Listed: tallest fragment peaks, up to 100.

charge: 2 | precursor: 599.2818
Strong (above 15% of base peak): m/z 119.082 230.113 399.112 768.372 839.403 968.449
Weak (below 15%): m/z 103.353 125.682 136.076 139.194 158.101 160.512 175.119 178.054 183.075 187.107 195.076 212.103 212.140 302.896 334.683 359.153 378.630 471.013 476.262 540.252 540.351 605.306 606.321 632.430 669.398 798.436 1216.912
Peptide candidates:
1. TQEAYEMAVR: 99%
PTMs: none; Formula: C50H80N14O18S; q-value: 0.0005; From protein: Pseudouridylate synthase TRUB2, mitochondrial (TRUB2, O95900); Organism: Homo sapiens; Precursor neutral mass: 1196.549 Da
What each peak is: 136.076 -> imm. Y, 175.119 -> y1, 212.103 -> b2-H2O, 230.113 -> b2, 359.153 -> b3, 476.262 -> y4, 540.252 -> y9-NH3^2+, 605.306 -> y5, 768.372 -> y6, 839.403 -> y7, 968.449 -> y8

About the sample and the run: The sample material stems from Homo sapiens. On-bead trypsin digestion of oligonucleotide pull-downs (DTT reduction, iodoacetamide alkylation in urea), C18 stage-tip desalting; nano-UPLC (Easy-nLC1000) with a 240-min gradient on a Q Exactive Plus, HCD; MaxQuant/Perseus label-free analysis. Conditions of this sample: strain: HEK293; material: nuclear extract; extract: biotinylated RNA oligonucleotide pull-down. The sample was digested using trypsin. The peak lists were processed by MaxQuant, which moves fragments of known charge to their 1+ m/z.